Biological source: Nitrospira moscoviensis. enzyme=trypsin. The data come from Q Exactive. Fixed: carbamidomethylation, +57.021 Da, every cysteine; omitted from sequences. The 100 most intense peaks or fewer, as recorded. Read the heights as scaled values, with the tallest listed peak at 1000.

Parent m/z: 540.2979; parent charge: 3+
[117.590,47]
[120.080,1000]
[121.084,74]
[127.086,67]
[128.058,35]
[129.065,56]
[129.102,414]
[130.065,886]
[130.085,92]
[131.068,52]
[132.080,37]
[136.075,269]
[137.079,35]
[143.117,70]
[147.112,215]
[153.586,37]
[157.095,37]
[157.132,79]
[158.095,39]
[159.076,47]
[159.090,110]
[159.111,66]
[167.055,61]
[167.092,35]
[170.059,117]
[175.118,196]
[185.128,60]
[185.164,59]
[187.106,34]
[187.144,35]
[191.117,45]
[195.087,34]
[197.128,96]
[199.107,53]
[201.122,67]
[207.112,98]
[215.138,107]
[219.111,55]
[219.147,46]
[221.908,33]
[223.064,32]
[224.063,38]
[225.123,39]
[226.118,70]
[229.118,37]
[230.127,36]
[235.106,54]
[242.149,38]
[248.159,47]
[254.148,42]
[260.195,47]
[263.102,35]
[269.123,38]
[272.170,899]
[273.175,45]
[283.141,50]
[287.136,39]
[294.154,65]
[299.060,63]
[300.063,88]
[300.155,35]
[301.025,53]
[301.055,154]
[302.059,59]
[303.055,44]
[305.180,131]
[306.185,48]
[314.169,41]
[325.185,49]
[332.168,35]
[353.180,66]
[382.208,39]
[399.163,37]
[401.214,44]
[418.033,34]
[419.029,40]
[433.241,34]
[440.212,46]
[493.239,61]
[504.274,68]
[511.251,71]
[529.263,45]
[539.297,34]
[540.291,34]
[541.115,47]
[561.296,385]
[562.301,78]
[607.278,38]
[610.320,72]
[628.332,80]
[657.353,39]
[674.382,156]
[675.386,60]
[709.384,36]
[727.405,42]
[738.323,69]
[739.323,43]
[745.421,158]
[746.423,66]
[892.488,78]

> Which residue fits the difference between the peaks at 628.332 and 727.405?
The gap is 99.073, which matches valine (V), residue mass 99.068.

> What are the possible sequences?
ELGASAVVFAIGAQGTK
Match probability: 0.99

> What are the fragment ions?
120.080 F immonium
121.084 F immonium iso1
129.102 y1-H2O
130.085 y1-NH3
147.112 y1
215.138 a2
225.123 b2-H2O
242.149 int. LGA
248.159 y2
269.123 int. QGT-H2O
287.136 int. QGT
300.155 b3
305.180 y3
306.185 y3 iso1
353.180 b4-H2O
433.241 y4
440.212 b5-H2O
504.274 y5
511.251 b6-H2O
529.263 b6
561.296 y6
562.301 y6 iso1
610.320 b7-H2O
628.332 b7
657.353 y7-NH3
674.382 y7
675.386 y7 iso1
709.384 b8-H2O
727.405 b8
745.421 y8
746.423 y8 iso1
892.488 y9

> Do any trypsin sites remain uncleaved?
Zero missed sites.

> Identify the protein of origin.
Putative Ferredoxin-NADP(+) reductase (NITMOv2_2087, A0A0K2GCC5), residues 94 to 110.

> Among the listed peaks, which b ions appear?
b3, b6, b7 and b8.

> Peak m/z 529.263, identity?
The signal at m/z 529.263 is annotated b6: the first 6 residues (ELGASA), charge 1+.